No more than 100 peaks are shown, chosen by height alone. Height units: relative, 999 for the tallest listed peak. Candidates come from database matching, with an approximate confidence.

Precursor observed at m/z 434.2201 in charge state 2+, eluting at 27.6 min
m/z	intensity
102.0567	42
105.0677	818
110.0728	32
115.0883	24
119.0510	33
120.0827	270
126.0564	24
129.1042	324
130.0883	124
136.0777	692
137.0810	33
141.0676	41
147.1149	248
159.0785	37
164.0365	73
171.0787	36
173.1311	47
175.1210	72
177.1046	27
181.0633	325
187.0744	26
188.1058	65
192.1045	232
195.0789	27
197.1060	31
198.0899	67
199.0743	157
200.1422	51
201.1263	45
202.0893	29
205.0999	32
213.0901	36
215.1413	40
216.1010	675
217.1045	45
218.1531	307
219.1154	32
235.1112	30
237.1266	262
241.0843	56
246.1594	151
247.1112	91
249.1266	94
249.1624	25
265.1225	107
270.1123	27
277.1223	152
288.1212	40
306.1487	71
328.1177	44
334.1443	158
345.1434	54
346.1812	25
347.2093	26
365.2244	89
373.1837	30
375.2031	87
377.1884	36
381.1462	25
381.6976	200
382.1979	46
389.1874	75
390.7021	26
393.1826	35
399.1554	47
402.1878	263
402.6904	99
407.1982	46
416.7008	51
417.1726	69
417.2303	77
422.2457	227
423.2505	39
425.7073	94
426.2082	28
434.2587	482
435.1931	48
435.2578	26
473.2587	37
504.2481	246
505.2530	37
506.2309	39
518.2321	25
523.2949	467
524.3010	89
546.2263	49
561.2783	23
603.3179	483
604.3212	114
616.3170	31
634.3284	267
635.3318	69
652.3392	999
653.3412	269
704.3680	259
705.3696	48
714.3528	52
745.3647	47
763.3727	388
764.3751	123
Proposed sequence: SQETGFAK (0.99)
Modified residues: none; Chemical formula: C37H58N10O14; Share of listed intensity explained: 49%; Backbone bonds with an ion: 7 of 7; Termini: one end was not made by the enzyme
Annotated peaks: 652.34 (y6), 216.10 (b2), 523.29 (y5), 763.37 (y7-NH3), 129.10 (y1-H2O), 218.15 (y2), 120.08 (immonium F), 653.34 (y6 13C), 634.33 (y6-H2O), 147.11 (y1), 422.25 (y4), 381.70 (y7-H2O^2), 199.07 (b2-NH3), 130.09 (y1-NH3), 764.38 (y7-NH3 13C), 425.71 (p-NH3^2), 524.30 (y5 13C), 365.22 (y3), 306.15 (int(TGF)), 635.33 (y6-H2O 13C), 198.09 (b2-H2O), 188.11 (a2), 345.14 (b3), 200.14 (y2-H2O), 435.19 (int(ETGF)), 382.20 (y7-H2O^2 13C), 201.13 (y2-NH3), 217.10 (b2 13C), 328.12 (b3-NH3), 102.06 (immonium E), 141.07 (int(TG-H2O)), 288.12 (int(ETG)), 423.25 (y4 13C), 159.08 (int(TG)), 377.19 (int(TGFA)), 219.12 (int(FA)), 205.10 (int(GF)), 426.21 (p-NH3^2 13C), 177.10 (int(GF-CO)), 270.11 (int(ETG-H2O)), 390.70 (y7^2)

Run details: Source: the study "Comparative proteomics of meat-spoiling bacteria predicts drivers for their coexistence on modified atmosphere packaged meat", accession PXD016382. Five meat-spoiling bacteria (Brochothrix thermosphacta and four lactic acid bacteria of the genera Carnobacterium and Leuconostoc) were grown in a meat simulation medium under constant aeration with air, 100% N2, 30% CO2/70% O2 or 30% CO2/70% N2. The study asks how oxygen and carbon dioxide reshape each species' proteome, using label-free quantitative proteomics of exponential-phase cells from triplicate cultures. The sample: material: bacterial cells; medium: meat simulation medium; time: exponential growth phase. The proteins were cleaved with trypsin. Fragmentation by HCD; spectra measured on Q Exactive HF-X.